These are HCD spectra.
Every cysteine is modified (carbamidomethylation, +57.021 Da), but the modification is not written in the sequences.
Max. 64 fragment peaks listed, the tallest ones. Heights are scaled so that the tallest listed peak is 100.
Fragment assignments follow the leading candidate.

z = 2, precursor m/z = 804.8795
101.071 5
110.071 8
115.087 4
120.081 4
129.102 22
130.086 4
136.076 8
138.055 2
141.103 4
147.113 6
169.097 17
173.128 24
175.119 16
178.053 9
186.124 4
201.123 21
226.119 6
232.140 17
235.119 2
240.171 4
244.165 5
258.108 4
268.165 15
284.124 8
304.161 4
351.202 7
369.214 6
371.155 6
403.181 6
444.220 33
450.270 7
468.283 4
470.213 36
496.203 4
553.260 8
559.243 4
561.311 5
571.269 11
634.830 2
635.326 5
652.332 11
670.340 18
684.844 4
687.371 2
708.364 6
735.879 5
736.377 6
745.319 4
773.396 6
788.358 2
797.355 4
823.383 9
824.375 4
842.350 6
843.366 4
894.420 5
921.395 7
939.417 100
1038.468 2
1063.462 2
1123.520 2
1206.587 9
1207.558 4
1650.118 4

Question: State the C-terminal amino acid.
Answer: R, arginine.

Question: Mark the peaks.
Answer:
ion	m/z
y(1)+ +R	175.12
y(2)+ +G	232.14
y(4)+ +PD	444.22
y(5)+ +D	559.24
y(7)+ +GE	745.32
y(8)+ +P	842.35
y(9)+ +P	939.42
y(9)++	470.21
y(10)+ +V	1038.47
y(12)+ +PA	1206.59
b(2)+ +TV	201.12
b(4)+ +SD	403.18
b(6)+ +PA	571.27
b(7)+ +V	670.34
y(9)-H2O+	921.40
b(6)-H2O+	553.26
b(7)-H2O+	652.33
a(2)+	173.13
int. PA-CO	141.10
int. PA	169.10
int. PAV	268.17
int. DPA	284.12
int. VPPG	351.20
int. SDPA	371.16
int. PPGED	496.20

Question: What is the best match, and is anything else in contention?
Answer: TVSDPAVPPGEDPDGR (confident, 99%)